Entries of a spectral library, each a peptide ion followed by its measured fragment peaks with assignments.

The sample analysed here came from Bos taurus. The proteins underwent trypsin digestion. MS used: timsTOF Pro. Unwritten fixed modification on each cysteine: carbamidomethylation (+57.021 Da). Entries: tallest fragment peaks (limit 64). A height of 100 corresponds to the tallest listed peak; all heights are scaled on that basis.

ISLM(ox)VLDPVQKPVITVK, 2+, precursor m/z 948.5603
mz 237.1591 intens 7
mz 316.1516 intens 6
mz 347.2229 intens 6 (y3)
mz 348.1570 intens 4
mz 360.1939 intens 4
mz 460.3053 intens 2 (y4)
mz 461.2357 intens 4 (b4)
mz 483.2560 intens 7
mz 496.2955 intens 3
mz 533.3174 intens 6
mz 554.7552 intens 5
mz 561.3065 intens 3
mz 588.2961 intens 3
mz 609.3815 intens 8
mz 654.8625 intens 3
mz 655.3770 intens 4 (b6-H2O)
mz 656.4199 intens 5 (y6)
mz 656.4548 intens 4
mz 657.4329 intens 3
mz 673.4047 intens 7 (b6)
mz 675.3141 intens 5
mz 677.3397 intens 6
mz 705.4086 intens 5
mz 778.4286 intens 4
mz 784.5176 intens 3 (y7)
mz 788.4167 intens 12 (b7)
mz 792.4594 intens 5
mz 819.2958 intens 3
mz 822.7291 intens 3
mz 828.7535 intens 4
mz 829.6669 intens 6
mz 841.7352 intens 12
mz 842.7233 intens 4
mz 854.7778 intens 5
mz 856.6521 intens 4
mz 858.6757 intens 4
mz 858.7431 intens 36
mz 859.7307 intens 5
mz 870.7793 intens 5
mz 871.7156 intens 3
mz 872.6942 intens 3
mz 873.7012 intens 5
mz 877.7663 intens 4
mz 878.7494 intens 11
mz 889.6765 intens 3
mz 893.7141 intens 3
mz 914.5947 intens 6
mz 914.7419 intens 7
mz 916.5619 intens 20 (parent-CH4SO²⁺)
mz 984.5380 intens 5 (b9)
mz 985.5286 intens 6
mz 1073.6241 intens 5
mz 1090.6821 intens 4 (y10-H2O)
mz 1108.6796 intens 3
mz 1108.7024 intens 18 (y10)
mz 1206.6843 intens 3 (y11-NH3)
mz 1223.7203 intens 21 (y11)
mz 1315.4891 intens 5
mz 1336.8292 intens 3 (y12)
mz 1342.6486 intens 3
mz 1417.7269 intens 3
mz 1437.8367 intens 4
mz 1896.1038 intens 100 (parent)
mz 2532.0554 intens 10
Posterior probability: 0.99

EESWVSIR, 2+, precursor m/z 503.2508
mz 211.0888 intens 18
mz 228.1106 intens 23
mz 228.1177 intens 16
mz 231.1017 intens 20
mz 241.0809 intens 17 (b2-H2O)
mz 246.1274 intens 10
mz 252.0956 intens 15
mz 260.1425 intens 14
mz 274.1166 intens 15
mz 275.1237 intens 23
mz 288.2030 intens 20 (y2)
mz 314.7153 intens 11
mz 322.1524 intens 14
mz 329.1150 intens 10
mz 342.7253 intens 10
mz 343.8659 intens 24
mz 365.7648 intens 11
mz 371.7689 intens 17
mz 373.1782 intens 18
mz 375.2326 intens 85 (y3)
mz 375.5756 intens 17
mz 379.1264 intens 11
mz 384.1884 intens 11
mz 384.7520 intens 18
mz 384.7643 intens 11
mz 385.7290 intens 14
mz 397.6697 intens 19
mz 401.1691 intens 14
mz 402.2455 intens 17
mz 408.1346 intens 14
mz 421.2070 intens 13
mz 423.2658 intens 13
mz 424.1741 intens 13
mz 443.7102 intens 21
mz 444.8081 intens 13
mz 450.2065 intens 11
mz 451.2633 intens 12
mz 457.2746 intens 13 (y4-NH3)
mz 460.2211 intens 10
mz 461.1075 intens 11
mz 468.1829 intens 40
mz 474.2995 intens 100 (y4)
mz 478.2358 intens 12
mz 486.1914 intens 21
mz 495.2605 intens 17
mz 496.1731 intens 19
mz 520.2878 intens 17
mz 538.2938 intens 24
mz 554.2967 intens 15
mz 570.2114 intens 20
mz 582.2858 intens 18
mz 660.3787 intens 34 (y5)
mz 693.3731 intens 12
mz 709.4100 intens 11
mz 717.3992 intens 24
mz 745.3490 intens 15
mz 747.4078 intens 30 (y6)
mz 748.4100 intens 41
mz 792.4152 intens 11
mz 817.4180 intens 16
mz 832.5327 intens 11
mz 857.3693 intens 12
mz 858.4340 intens 20 (y7-H2O)
mz 876.4474 intens 12 (y7)
Posterior probability: 0.99